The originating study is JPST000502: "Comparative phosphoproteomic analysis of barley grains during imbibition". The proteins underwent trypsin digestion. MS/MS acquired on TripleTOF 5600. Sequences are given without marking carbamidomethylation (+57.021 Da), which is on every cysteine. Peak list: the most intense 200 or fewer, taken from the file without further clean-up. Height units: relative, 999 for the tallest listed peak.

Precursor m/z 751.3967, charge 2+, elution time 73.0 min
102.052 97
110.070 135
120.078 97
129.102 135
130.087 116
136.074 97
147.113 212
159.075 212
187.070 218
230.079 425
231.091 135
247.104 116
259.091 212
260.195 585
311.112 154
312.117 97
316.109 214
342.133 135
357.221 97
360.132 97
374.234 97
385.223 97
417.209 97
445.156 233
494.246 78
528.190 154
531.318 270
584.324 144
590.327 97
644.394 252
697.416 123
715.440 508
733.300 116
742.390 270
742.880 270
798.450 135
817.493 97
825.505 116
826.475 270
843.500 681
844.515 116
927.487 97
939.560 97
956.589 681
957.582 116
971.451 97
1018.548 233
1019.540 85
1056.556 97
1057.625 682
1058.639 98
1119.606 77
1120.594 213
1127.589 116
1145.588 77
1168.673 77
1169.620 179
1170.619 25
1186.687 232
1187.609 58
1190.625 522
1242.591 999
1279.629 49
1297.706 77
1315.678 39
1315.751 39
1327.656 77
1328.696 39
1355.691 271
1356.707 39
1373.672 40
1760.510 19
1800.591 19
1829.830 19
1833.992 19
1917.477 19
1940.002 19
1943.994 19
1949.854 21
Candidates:
1. DAEETLQALRDIK	99%
Chemical formula: C63H108N18O24; Precursor mass error: +0.3 ppm; Share of listed intensity explained: 61%; Bond coverage: 11 of 12; Measured neutral mass: 1500.779 Da
Marked peaks: y(1) 147.113 | y(2) 260.195 | y(4) 531.318 | y(5) 644.394 | y(6) 715.440 | y(7) 843.500 | y(8) 956.589 | y(9) 1057.625 | y(10) 1186.687 | b(2) 187.070 | b(3) 316.109 | b(4) 445.156 | b(9) 971.451 | b(10) 1127.589 | b(11) 1242.591 | b(12) 1355.691 | y(1)-18 129.102 | y(1)-17 130.087 | y(7)-18 825.505 | y(7)-17 826.475 | y(8)-17 939.560 | y(10)-18 1168.673 | y(11)-18 1297.706 | b(5)-18 528.190 | a(2) 159.075 | prec-18^2 742.390 | prec-17^2 742.880 | internal-EE 259.091